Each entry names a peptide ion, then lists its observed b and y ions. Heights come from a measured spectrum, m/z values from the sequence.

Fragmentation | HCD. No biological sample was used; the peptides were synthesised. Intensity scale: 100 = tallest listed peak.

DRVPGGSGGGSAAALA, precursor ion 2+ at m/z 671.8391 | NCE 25
(203.139) 27.1 [y2]
(272.135) 2.2 [b2]
(274.176) 6.3 [y3]
(345.213) 1.8 [y4]
(371.204) 13.2 [b3]
(464.218) 3.7 [b11++]
(499.736) 20.0 [b12++]
(525.278) 1.3 [b5]
(535.255) 68.2 [b13++]
(570.773) 100.0 [b14++]
(627.315) 42.2 [b15++]
(669.331) 1.8 [b7]
(674.347) 1.0 [y9]
(726.353) 0.8 [b8]
(783.374) 1.4 [b9]
(840.396) 1.7 [b10]
(927.428) 3.3 [b11]
(972.474) 6.2 [y13]
(998.465) 5.6 [b12]
(1069.502) 13.3 [b13]
(1071.543) 1.0 [y14]
(1140.539) 42.4 [b14]

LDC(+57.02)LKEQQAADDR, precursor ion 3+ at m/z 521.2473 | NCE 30
(175.119) 25.0 [y1]
(229.118) 33.8 [b2]
(274.127) 8.0 [y5++]
(290.146) 70.9 [y2]
(389.149) 24.2 [b3]
(405.173) 16.6 [y3]
(444.218) 2.3 [b7++]
(476.210) 48.3 [y4]
(502.233) 4.7 [b4]
(530.755) 32.9 [y9++]
(547.247) 56.3 [y5]
(579.285) 5.5 [b10++]
(587.297) 28.5 [y10++]
(667.312) 89.3 [y11++]
(675.306) 21.0 [y6]
(724.825) 100.0 [y12++]
(759.371) 2.2 [b6]
(803.364) 15.2 [y7]
(887.429) 6.9 [b7]
(932.407) 30.5 [y8]
(1060.502) 16.7 [y9]

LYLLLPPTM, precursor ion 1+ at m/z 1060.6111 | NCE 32
(150.058) 0.5 [y1]
(251.106) 3.2 [y2]
(277.155) 13.8 [b2]
(348.159) 14.2 [y3]
(390.239) 30.5 [b3]
(445.212) 100.0 [y4]
(503.323) 7.5 [b4]
(558.296) 1.4 [y5]
(616.407) 0.6 [b5]

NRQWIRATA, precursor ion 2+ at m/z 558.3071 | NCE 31
(191.103) 36.9 [y2]
(271.151) 44.8 [b2]
(399.210) 15.1 [b3]
(418.241) 30.2 [y4]
(427.741) 75.9 [b6++]
(463.259) 15.4 [b7++]
(501.286) 9.7 [y8++]
(513.783) 38.8 [b8++]
(531.325) 28.1 [y5]
(585.289) 34.2 [b4]
(698.373) 50.1 [b5]
(717.404) 55.4 [y6]
(845.463) 100.0 [y7]

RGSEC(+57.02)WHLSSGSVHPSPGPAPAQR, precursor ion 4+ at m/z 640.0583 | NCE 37
(175.119) 12.6 [y1]
(236.137) 3.5 [y4++]
(320.182) 18.8 [y6++]
(348.693) 4.1 [y7++]
(374.215) 2.4 [y3]
(397.219) 49.6 [y8++]
(430.204) 9.2 [b4]
(440.735) 6.8 [y9++]
(457.190) 52.7 [b7++]
(471.267) 38.0 [y4]
(489.262) 4.3 [y10++]
(513.732) 23.5 [b8++]
(527.572) 8.0 [b14+++]
(542.305) 7.2 [y5]
(557.248) 15.6 [b9++]
(559.923) 2.5 [b15+++]
(588.934) 2.4 [b16+++]
(590.235) 19.9 [b5]
(600.764) 5.4 [b10++]
(629.275) 11.2 [b11++]
(639.357) 29.1 [y6]
(672.791) 43.4 [b12++]
(696.379) 38.7 [y7]
(722.325) 13.6 [b13++]
(766.384) 8.5 [y16++]
(776.314) 30.9 [b6]
(790.855) 8.4 [b14++]
(793.432) 100.0 [y8]
(822.926) 5.3 [y17++]
(880.464) 19.8 [y9]
(891.456) 3.2 [y18++]
(913.373) 12.8 [b7]
(977.516) 52.1 [y10]
(1026.457) 3.4 [b8]
(1114.575) 2.9 [y11]
(1344.575) 2.6 [b12]
(1443.643) 10.9 [b13]

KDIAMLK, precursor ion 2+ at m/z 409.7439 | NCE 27
(147.113) 42.2 [y1]
(244.129) 8.6 [b2]
(260.197) 21.5 [y2]
(288.183) 0.6 [y5++]
(357.213) 7.3 [b3]
(391.237) 11.7 [y3]
(428.250) 7.6 [b4]
(462.274) 21.6 [y4]
(559.291) 21.2 [b5]
(575.359) 33.2 [y5]
(672.375) 14.2 [b6]
(690.385) 100.0 [y6]

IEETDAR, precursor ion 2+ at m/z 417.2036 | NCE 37
(175.119) 67.9 [y1]
(246.156) 100.0 [y2]
(591.273) 38.1 [y5]
(720.316) 48.0 [y6]

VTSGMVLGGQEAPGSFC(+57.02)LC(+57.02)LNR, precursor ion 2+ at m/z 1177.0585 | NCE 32
(175.119) 5.7 [y1]
(201.123) 3.2 [b2]
(289.162) 4.7 [y2]
(345.177) 4.1 [b4]
(402.246) 4.7 [y3]
(476.217) 21.6 [b5]
(562.277) 9.9 [y4]
(575.286) 8.5 [b6]
(675.361) 5.9 [y5]
(688.370) 4.5 [b7]
(712.326) 0.7 [y12++]
(745.391) 1.0 [b8]
(802.413) 1.1 [b9]
(835.391) 10.2 [y6]
(930.471) 1.6 [b10]
(982.460) 7.4 [y7]
(1059.514) 1.7 [b11]
(1069.492) 4.5 [y8]
(1126.513) 5.3 [y9]
(1127.524) 2.1 [y21++]
(1130.551) 1.0 [b12]
(1223.566) 100.0 [y10]
(1294.603) 32.5 [y11]
(1423.646) 15.9 [y12]
(1551.704) 5.3 [y13]
(1608.726) 14.4 [y14]
(1665.747) 40.7 [y15]
(1778.831) 19.4 [y16]
(1877.900) 2.7 [y17]

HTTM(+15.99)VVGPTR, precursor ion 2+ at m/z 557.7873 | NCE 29
(175.119) 25.7 [y1]
(239.114) 100.0 [b2]
(340.162) 3.7 [b3]
(373.219) 3.0 [y3]
(430.241) 25.7 [y4]
(487.197) 3.1 [b4]
(529.309) 24.5 [y5]
(586.265) 4.0 [b5]
(628.378) 17.0 [y6]
(685.334) 12.1 [b6]
(742.355) 2.6 [b7]
(775.413) 14.1 [y7]
(876.461) 84.8 [y8]
(977.508) 58.3 [y9]

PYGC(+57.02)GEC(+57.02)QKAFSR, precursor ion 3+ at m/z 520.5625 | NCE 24
(175.119) 1.5 [y1]
(261.123) 14.0 [b2]
(262.151) 1.4 [y2]
(318.145) 2.0 [b3]
(409.219) 3.0 [y3]
(448.724) 4.6 [y7++]
(478.175) 2.2 [b4]
(480.257) 6.7 [y4]
(541.756) 6.5 [y9++]
(576.234) 1.2 [b10++]
(608.352) 3.8 [y5]
(621.771) 7.4 [y10++]
(650.282) 100.0 [y11++]
(664.240) 2.8 [b6]
(731.814) 58.3 [y12++]
(736.410) 2.0 [y6]

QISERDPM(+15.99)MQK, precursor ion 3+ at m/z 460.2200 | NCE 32
(147.113) 41.0 [y1]
(242.150) 4.7 [b2]
(275.171) 10.2 [y2]
(307.666) 1.8 [b5++]
(325.654) 24.1 [y5++]
(383.167) 1.4 [y6++]
(406.212) 19.0 [y3]
(461.218) 15.7 [y7++]
(487.224) 1.3 [b8++]
(525.739) 16.0 [y8++]
(552.744) 5.3 [b9++]
(553.247) 10.5 [y4]
(569.255) 100.0 [y9++]
(614.326) 4.3 [b5]
(616.774) 3.8 [b10++]
(625.797) 8.4 [y10++]
(650.300) 31.9 [y5]
(729.353) 2.9 [b6]

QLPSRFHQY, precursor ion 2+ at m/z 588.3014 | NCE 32
(182.081) 5.4 [y1]
(242.150) 9.0 [b2]
(310.140) 4.0 [y2]
(433.735) 5.2 [b7++]
(447.199) 2.5 [y3]
(467.730) 18.4 [y7++]
(497.764) 2.7 [b8++]
(524.272) 2.5 [y8++]
(582.336) 1.3 [b5]
(594.267) 0.7 [y4]
(729.404) 1.6 [b6]
(750.368) 1.3 [y5]
(837.400) 3.8 [y6]
(866.463) 11.2 [b7]
(934.453) 100.0 [y7]
(1047.537) 2.6 [y8]

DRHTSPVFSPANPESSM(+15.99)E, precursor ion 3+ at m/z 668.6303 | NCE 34
(148.060) 64.8 [y1]
(255.625) 2.7 [b4++]
(272.135) 10.1 [b2]
(295.096) 70.4 [y2]
(299.141) 22.0 [b5++]
(347.667) 38.7 [b6++]
(382.128) 19.5 [y3]
(397.201) 70.1 [b7++]
(409.194) 9.2 [b3]
(469.160) 13.5 [y4]
(470.735) 31.1 [b8++]
(510.242) 16.6 [b4]
(514.251) 37.0 [b9++]
(562.778) 9.6 [b10++]
(597.274) 100.0 [b5]
(598.296) 39.2 [b11++]
(655.318) 46.6 [b12++]
(695.255) 59.6 [y6]
(703.844) 4.8 [b13++]
(768.365) 4.8 [b14++]
(793.395) 95.8 [b7]
(809.298) 8.3 [y7]
(940.464) 46.7 [b8]
(977.388) 12.1 [y9]
(1027.496) 50.5 [b9]
(1195.585) 7.4 [b11]
(1309.628) 18.6 [b12]

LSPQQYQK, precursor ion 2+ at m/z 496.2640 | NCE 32
(147.113) 24.5 [y1]
(201.123) 13.6 [b2]
(275.171) 2.4 [y2]
(396.206) 100.0 [y6++]
(438.235) 5.0 [y3]
(566.293) 9.5 [y4]
(694.352) 8.7 [y5]
(791.405) 46.8 [y6]